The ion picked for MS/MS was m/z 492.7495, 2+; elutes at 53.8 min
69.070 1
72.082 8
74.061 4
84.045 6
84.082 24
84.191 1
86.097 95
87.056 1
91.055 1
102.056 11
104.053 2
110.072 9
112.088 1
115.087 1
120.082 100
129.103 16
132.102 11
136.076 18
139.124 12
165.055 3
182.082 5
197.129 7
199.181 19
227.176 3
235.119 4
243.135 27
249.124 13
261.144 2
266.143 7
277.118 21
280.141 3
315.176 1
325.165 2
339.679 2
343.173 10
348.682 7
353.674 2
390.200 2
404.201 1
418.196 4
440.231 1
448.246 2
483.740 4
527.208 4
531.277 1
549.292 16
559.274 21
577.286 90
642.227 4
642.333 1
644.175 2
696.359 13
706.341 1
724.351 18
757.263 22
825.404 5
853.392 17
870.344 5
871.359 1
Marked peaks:
mz,ion
132.102,y1 +L
261.144,y2 +E
642.333,y5 +PHF
343.173,b3 +EGR
440.231,b4 +P
577.286,b5 +H
724.351,b6 +F
853.392,b7 +E
243.135,y2-H2O
390.200,y3-H2O
325.165,b3-H2O
559.274,b5-H2O
280.141,b5-H2O++
706.341,b6-H2O
353.674,b6-H2O++
418.196,b7-H2O++
102.056,a1
315.176,a3
549.292,a5
696.359,a6
825.404,a7
483.740,prec-H2O++
235.119,internal-PH
249.124,internal-FE-CO
277.118,internal-FE
448.246,internal-GRPH
84.045,immonium E-H2O
86.097,immonium L/I
110.072,immonium H
112.088,immonium R-NH3
120.082,immonium F
Call: EGRPHFEL
Posterior probability: 98%
PTMs: none | Backbone bonds with an ion: 5 of 7 | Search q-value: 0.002 | Neutral mass: 983.484 Da

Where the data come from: Sample source (organism): Homo sapiens. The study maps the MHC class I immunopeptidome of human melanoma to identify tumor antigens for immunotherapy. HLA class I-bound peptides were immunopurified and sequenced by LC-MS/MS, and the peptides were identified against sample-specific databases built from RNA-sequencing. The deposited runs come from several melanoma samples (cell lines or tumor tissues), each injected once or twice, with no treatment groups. Conditions of this sample: extract: MHC class I immunoprecipitated peptides. Sample preparation did not include digestion with a protease. The data come from orbitrap.